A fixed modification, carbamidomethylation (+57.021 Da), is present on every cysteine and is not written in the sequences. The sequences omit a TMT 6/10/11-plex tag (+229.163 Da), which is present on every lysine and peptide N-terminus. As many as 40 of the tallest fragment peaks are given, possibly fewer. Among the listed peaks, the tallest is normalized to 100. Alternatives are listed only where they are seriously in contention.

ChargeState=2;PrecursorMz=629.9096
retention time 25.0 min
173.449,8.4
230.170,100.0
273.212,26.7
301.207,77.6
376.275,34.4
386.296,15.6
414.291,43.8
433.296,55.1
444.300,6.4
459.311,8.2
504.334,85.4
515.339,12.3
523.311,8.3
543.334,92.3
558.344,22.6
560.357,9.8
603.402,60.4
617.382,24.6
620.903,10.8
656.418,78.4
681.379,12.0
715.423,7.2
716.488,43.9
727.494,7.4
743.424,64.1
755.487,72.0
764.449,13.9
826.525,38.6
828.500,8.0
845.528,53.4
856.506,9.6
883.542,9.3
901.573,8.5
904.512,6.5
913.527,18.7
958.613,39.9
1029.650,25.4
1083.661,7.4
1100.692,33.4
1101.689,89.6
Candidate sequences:
#1 AIELVAGK, almost certain
Monoisotopic mass: 1257.8062 Da | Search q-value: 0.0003 | Observed mass: 1257.805 Da
Fragment annotation:
* 230.170 = tag ion
* 273.212 = a1
* 301.207 = b1
* 376.275 = y1
* 386.296 = a2
* 414.291 = b2
* 433.296 = y2
* 504.334 = y3
* 515.339 = a3
* 543.334 = b3
* 603.402 = y4
* 620.903 = precursor-H2O++
* 656.418 = b4
* 716.488 = y5
* 727.494 = a5
* 755.487 = b5
* 826.525 = b6
* 828.500 = y6-NH3
* 845.528 = y6
* 883.542 = b7
* 958.613 = y7

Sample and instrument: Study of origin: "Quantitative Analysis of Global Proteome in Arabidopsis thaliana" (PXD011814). The sample material stems from Arabidopsis thaliana. Proteins were cut into peptides with trypsin. Run on Q Exactive, fragmented with HCD.